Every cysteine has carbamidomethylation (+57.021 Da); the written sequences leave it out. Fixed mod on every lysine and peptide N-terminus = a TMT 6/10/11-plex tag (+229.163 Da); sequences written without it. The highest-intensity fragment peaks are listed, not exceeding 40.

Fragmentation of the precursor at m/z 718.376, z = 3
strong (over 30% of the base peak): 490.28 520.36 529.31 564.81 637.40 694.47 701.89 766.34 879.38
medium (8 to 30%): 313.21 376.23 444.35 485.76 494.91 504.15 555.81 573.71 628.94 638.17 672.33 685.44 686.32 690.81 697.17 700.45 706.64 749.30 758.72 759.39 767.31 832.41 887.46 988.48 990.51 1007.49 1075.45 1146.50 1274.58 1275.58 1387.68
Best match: LEEASGATSAQIEM(+15.99)NK
Match probability: 99%
Mods: oxidation on M14
Bonds covered: 11 of 15
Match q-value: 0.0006
From protein: Myosin, heavy polypeptide 13, skeletal muscle (Myh13, B1AR69)
Location: 1154-1169
Taxon: Mus musculus
Observed mass: 2152.106 Da
Identified fragments:
376.23 y1
444.35 a2 or b7^2
485.76 b8-18^2
490.28 y2
494.91 b8^2
504.15 y6^2
529.31 b9-18^2
564.81 b10-18^2
573.71 b10^2
628.94 b11-18^2
637.40 y3
672.33 b4
685.44 b12-18^2
694.47 b12^2
749.30 y4-17
758.72 b13^2
759.39 b5
766.34 y4
767.31 y4+i
832.41 b14^2 or y14-18^2
879.38 y5
887.46 b7
988.48 b8
990.51 y6-17
1007.49 y6
1075.45 b9
1146.50 b10
1274.58 b11
1275.58 b11+i
1387.68 b12

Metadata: Material from Mus musculus was analysed. Peptides were generated by digestion with trypsin. Spectra from Orbitrap Fusion Lumos, fragmentation method CID. Fragment tolerance: 0.5 m/z.